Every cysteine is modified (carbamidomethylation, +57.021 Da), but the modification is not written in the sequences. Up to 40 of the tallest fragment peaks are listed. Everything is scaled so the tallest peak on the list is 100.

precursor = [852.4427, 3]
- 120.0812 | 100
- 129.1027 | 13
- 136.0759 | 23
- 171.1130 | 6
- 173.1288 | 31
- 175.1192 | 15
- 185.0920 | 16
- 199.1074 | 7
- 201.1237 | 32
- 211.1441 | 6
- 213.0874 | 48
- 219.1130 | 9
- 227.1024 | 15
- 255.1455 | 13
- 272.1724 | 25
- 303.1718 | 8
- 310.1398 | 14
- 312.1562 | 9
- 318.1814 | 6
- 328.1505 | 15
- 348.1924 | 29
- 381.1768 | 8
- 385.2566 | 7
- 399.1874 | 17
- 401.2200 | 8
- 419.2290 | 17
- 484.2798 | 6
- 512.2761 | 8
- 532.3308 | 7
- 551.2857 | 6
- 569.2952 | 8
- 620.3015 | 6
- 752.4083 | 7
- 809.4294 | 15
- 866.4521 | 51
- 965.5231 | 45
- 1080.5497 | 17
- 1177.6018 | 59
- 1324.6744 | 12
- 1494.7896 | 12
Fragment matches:
120.0812,imm F
136.0759,imm Y
171.1130,internal IG
173.1288,a2
175.1192,y1
185.0920,internal PD-28
199.1074,internal PE-28
201.1237,b2
211.1441,internal LP
213.0874,internal PD
219.1130,internal FA
227.1024,internal PE
255.1455,y2-17
272.1724,y2
310.1398,internal PET-18
312.1562,internal PDV
318.1814,internal GLF
328.1505,internal PET
348.1924,b3
385.2566,y3
399.1874,internal PETA
401.2200,b4-18
419.2290,b4
512.2761,internal PETAI
532.3308,y4
569.2952,internal PETAIG
752.4083,y6
809.4294,y7
866.4521,y8
965.5231,y9
1080.5497,y10
1177.6018,y11
1324.6744,y12
1494.7896,y14
Call: SLFAMPETAIGLFPDVGGGYFLPR, probability 0.99
Modifications: none | Molecular formula: C121H179N27O32S | Backbone bonds with an ion: 15 of 23 | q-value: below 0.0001 | Organism: Felis catus | Neutral mass: 2554.306 Da | Residues the ladder does not order: S1-L2, M5-I10, G11-L12, G19-Y20

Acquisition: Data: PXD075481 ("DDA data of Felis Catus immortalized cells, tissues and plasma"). Source species: Felis catus. Recorded for this sample: material: brain tissue; health: healthy. Digestion protease: trypsin. Run on Q Exactive HF, fragmented with HCD.